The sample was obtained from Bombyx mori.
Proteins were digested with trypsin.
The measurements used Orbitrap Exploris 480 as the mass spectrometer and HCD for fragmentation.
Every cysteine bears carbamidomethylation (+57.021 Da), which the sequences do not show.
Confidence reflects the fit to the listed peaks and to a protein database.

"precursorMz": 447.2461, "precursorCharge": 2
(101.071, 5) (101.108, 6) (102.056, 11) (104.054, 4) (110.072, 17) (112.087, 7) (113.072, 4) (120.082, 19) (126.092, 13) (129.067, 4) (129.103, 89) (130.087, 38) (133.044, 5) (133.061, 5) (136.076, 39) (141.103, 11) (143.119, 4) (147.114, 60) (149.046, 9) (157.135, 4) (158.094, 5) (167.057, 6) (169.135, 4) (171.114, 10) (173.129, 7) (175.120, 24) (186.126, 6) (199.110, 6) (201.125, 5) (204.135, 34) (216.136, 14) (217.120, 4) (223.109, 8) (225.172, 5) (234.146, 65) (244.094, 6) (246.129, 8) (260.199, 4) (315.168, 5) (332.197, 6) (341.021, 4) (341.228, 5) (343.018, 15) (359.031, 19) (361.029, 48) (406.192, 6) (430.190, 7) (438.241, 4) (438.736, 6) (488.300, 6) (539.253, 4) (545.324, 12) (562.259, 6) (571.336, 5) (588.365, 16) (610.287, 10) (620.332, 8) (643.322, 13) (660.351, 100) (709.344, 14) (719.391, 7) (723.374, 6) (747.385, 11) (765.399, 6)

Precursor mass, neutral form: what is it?
892.478 Da, i.e. (m/z − 1.00728) × 2.

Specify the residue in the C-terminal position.
The residue is lysine (K).

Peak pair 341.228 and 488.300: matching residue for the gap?
The spacing comes out at 147.072. That corresponds to phenylalanine (F), residue mass 147.068.

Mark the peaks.
imm. K at 101.108; imm. R-NH3 at 112.087; imm. F at 120.082; y1-H2O at 129.103; y1-NH3 at 130.087; y1 at 147.114; y2-H2O at 216.136; y2-NH3 at 217.120; y2 at 234.146; int. IAF at 332.197; b3 at 341.228; y4 at 406.192; prec-H2O(2+) at 438.241; prec-NH3(2+) at 438.736; b4 at 488.300; b5 at 545.324; b6-NH3 at 643.322; b6 at 660.351; a7 at 719.391; b7 at 747.385

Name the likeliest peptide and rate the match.
RIAFGDSK
Conf.: 98%

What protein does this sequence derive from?
30K protein 17 (101746885, H9B450), residues 128 to 135.